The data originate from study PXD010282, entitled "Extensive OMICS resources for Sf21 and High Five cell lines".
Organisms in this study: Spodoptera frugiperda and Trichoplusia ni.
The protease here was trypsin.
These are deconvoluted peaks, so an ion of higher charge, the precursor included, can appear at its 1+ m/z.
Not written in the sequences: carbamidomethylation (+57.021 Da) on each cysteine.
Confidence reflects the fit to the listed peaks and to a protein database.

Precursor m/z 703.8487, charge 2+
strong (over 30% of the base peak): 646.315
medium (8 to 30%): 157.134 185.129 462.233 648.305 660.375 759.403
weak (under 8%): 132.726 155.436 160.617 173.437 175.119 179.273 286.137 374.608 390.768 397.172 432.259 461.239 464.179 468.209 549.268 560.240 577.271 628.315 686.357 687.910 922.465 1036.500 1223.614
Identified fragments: 462.233 [y6], 549.268 [y7], 646.315 [y8], 759.403 [y9], 922.465 [y10], 1036.500 [y11], 185.129 [b2], 648.305 [b6], 628.315 [y8-H2O], 468.209 [b5-NH3], 157.134 [a2], 461.239 [YIPS internal], 464.179 [ADNY internal]
Matches: {"ALADNYIPSGSGGGK": "high"}
Modified residues: none
Chemical formula: C60H95N17O22
Monoisotopic mass: 1405.6838 Da
Explained intensity: 78%
Cleavages seen: 7 of 14
Protein's organism: Trichoplusia ni
Order not shown by the fragments: A1-L2, A3-D4, G10-K15